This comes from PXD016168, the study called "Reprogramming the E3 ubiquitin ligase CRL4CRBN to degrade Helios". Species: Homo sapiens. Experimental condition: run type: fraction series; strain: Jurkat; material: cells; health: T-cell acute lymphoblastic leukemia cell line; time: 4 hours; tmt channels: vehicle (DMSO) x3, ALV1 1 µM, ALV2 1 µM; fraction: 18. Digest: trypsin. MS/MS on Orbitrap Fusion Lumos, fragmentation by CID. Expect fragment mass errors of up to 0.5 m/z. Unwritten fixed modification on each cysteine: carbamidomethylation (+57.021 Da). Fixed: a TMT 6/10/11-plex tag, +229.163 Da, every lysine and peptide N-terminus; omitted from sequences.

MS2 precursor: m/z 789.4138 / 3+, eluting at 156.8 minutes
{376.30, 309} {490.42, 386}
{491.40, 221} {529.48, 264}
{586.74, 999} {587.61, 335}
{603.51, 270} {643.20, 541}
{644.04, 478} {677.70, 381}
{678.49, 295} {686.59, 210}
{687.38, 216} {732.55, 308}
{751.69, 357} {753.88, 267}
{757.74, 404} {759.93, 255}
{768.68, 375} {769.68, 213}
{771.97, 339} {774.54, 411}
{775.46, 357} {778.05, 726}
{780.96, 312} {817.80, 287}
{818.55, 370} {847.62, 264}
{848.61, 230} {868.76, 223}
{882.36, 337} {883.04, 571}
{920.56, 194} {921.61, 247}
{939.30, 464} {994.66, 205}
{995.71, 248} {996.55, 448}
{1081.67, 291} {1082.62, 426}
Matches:
* VDEFVTHN(deam)LSFDEINK (confidence 90%)
Modified residues: deamidation on N8
Chemical formula: C101[13C]8H166N22[15N]2O34
Calculated monoisotopic mass: 2365.2207 Da
Mass error: -0.5 ppm
Intensity explained: 36%
Bond coverage: 11 of 15
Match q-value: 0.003
From protein: Alcohol dehydrogenase class-3 (ADH5, P11766)
Location: 342-357
Species: Homo sapiens
Precursor neutral mass: 2365.220 Da
Stretches of unproven order: V1-V5
Peak identities:
376.30 y1
490.42 y2
529.48 b7++
586.74 b8++
603.51 y3
732.55 y4
774.54 y11++
817.80 b12++
847.62 y5
882.36 b13++
920.56 b6
939.30 b14++
994.66 y6
1081.67 y7